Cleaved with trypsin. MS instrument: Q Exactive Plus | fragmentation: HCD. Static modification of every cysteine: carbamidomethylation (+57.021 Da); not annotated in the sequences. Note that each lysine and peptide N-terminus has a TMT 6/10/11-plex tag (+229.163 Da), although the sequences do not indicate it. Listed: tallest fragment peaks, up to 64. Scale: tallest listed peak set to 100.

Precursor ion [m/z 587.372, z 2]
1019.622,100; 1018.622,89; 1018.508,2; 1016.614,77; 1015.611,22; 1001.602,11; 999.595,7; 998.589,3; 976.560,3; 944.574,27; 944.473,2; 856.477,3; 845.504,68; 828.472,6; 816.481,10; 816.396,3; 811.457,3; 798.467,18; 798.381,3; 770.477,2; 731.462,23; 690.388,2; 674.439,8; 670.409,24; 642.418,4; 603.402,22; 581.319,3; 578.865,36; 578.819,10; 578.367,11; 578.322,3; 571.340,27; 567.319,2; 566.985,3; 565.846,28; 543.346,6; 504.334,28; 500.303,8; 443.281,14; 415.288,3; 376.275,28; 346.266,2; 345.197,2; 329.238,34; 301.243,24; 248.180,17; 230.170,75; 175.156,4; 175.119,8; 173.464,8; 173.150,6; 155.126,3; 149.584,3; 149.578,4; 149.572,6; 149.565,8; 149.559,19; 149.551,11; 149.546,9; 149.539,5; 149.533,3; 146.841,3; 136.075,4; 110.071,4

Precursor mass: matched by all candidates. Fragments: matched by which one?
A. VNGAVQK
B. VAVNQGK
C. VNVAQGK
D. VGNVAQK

It is A, VNGAVQK.

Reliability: 99%
Peaks accounted for:
| m/z | ion |
|---|---|
| 230.170 | cleaved tag |
| 301.243 | a_1 |
| 329.238 | b_1 |
| 376.275 | y_1 |
| 415.288 | a_2 |
| 443.281 | b_2 |
| 500.303 | b_3 |
| 504.334 | y_2 |
| 543.346 | a_4 |
| 571.340 | b_4 |
| 578.367 | precursor-18^2 |
| 603.402 | y_3 |
| 642.418 | a_5 |
| 670.409 | b_5 |
| 674.439 | y_4 |
| 731.462 | y_5 |
| 770.477 | a_6 |
| 798.467 | b_6 |
| 828.472 | y_6-17 |
| 845.504 | y_6 |